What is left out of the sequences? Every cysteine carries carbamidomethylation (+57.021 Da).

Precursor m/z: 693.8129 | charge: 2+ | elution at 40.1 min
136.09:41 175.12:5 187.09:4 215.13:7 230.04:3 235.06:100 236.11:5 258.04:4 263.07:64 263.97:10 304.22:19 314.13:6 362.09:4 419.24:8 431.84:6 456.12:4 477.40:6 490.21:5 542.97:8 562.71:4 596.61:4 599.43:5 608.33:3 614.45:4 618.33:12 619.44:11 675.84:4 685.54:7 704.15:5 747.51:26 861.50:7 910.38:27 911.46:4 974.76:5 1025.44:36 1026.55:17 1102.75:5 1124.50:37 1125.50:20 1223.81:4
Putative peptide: YVVDYEQADER (secure)
Modified residues: none
Calculated mass: 1385.6099 Da
Bond coverage: 9 of 10
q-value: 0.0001
Neutral mass: 1385.611 Da
Fragment annotation: y(1) 175.12, a(2) 235.06, b(2) 263.07, y(2) 304.22, b(3) 362.09, y(3) 419.24, b(4) 477.40, y(4) 490.21, y(9)^2 562.71, y(5) 618.33, y(6) 747.51, y(7) 910.38, y(7) isotope 911.46, y(8) 1025.44, y(8) isotope 1026.55, y(9) 1124.50, y(9) isotope 1125.50

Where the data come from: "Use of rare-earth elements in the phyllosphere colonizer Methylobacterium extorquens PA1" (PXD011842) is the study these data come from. Derived from Methylorubrum extorquens PA1. Sample details: strain: PA1; material: bacterial cells; setting: in planta (Arabidopsis thaliana phyllosphere). The peptides result from digestion with trypsin. Fragmentation by HCD; spectra measured on Orbitrap Fusion. Fragment tolerance: 0.5 m/z.